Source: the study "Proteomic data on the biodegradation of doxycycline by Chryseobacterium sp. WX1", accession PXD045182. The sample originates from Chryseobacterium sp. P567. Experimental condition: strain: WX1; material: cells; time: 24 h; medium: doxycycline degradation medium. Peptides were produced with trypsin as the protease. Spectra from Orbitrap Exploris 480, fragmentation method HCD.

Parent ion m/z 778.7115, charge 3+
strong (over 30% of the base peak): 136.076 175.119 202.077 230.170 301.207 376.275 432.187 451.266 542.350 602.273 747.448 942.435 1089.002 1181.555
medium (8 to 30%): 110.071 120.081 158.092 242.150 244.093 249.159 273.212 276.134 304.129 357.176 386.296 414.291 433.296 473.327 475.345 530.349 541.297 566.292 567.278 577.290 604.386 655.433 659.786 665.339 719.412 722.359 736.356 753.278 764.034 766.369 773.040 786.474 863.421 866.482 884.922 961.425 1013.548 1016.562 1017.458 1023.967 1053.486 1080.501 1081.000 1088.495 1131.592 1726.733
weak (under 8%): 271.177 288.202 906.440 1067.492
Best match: (tmt)-AIQLMTEDGFNPAEDYIR with a sodium ion in place of a proton (+21.982 Da) (unlocalised)
How sure: highly likely
Ions assigned: {"175.119": "y1", "451.266": "y3", "230.170": "intact tag", "136.076": "imm(Y)", "1181.555": "y10", "301.207": "b1", "542.350": "b3", "120.081": "imm(F)", "655.433": "b4", "863.421": "y7", "414.291": "b2", "659.786": "y11++", "773.040": "prec-NH3+++", "273.212": "a1", "786.474": "b5", "1017.458": "y17++", "566.292": "y4", "158.092": "y1-NH3", "766.369": "y6", "386.296": "a2", "1016.562": "b7", "288.202": "y2", "271.177": "y2-NH3"}